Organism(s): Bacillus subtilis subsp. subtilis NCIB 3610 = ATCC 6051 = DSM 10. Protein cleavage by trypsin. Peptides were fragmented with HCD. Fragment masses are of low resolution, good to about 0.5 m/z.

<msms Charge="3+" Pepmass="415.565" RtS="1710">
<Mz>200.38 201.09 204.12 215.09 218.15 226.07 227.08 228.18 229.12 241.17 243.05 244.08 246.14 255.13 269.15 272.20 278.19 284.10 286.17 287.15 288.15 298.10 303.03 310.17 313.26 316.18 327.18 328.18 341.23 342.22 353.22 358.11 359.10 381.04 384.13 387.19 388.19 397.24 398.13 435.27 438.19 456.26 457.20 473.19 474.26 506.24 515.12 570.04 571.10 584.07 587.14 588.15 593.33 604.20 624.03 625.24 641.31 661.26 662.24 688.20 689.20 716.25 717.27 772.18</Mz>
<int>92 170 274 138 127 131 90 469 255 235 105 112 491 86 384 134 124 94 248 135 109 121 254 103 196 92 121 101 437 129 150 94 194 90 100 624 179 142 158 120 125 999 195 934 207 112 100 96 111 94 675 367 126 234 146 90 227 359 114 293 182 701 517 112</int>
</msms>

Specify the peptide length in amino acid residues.
It has 11 residues.

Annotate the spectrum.
246.14 [y2+] | 359.10 [y3+] | 473.19 [y4+] | 604.20 [y5+] | 661.26 [y6+] | 341.23 [b3+] | 456.26 [b4+] | 641.31 [b6+] | 387.19 [b7++] | 438.19 [b4-H2O+] | 228.18 [b2+ or y2-H2O+] | 457.20 [b4+ isotope] | 474.26 [y4+ isotope] | 662.24 [y6+ isotope]

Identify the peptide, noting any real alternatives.
RALDQGMNIVK
Confidence: 99%

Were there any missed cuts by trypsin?
Missed after R1; count 1.

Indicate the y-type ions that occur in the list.
y2, y3, y4, y5 and y6.